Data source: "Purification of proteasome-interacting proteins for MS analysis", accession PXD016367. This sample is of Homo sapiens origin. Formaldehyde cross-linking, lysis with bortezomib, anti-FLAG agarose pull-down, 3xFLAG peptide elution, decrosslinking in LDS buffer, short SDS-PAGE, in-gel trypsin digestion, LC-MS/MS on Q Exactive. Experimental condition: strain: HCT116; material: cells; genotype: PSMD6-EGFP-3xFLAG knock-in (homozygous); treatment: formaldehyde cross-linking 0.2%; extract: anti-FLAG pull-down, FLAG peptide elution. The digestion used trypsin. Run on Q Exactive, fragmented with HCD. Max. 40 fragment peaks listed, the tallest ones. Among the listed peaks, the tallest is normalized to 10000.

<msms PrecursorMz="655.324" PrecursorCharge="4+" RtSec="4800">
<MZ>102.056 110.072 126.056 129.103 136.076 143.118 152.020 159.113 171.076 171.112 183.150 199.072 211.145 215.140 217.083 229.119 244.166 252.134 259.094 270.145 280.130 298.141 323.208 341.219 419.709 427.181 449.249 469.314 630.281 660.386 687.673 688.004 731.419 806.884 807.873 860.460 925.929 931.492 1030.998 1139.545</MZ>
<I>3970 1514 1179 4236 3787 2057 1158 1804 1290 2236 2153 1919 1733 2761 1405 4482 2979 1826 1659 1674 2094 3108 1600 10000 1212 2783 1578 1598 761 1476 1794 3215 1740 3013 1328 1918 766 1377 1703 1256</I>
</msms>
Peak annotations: 244.166 -> y2, 341.219 -> y3, 171.112 -> y3^2, 469.314 -> y4, 931.492 -> y8, 806.884 -> y13^2, 925.929 -> y15^2, 1030.998 -> y17^2, 687.673 -> y17^3, 217.083 -> b2, 1139.545 -> b19^2, 129.103 -> y1-H2O, 323.208 -> y3-H2O, 199.072 -> b2-H2O, 298.141 -> b3-H2O, 427.181 -> b4-H2O, 102.056 -> a1, 183.150 -> int(LP-CO), 211.145 -> int(LP), 215.140 -> int(LT), 229.119 -> int(VE), 259.094 -> int(EE), 449.249 -> int(PLTH), 110.072 -> immonium H, 136.076 -> immonium Y, 688.004 -> y17^3+i
Sequence: ESVELPLTHPEYYEEM[Dioxidation]GIKPPK (prob. 40%); or another sequence or form (prob. 60%)
Measured neutral mass: 2617.267 Da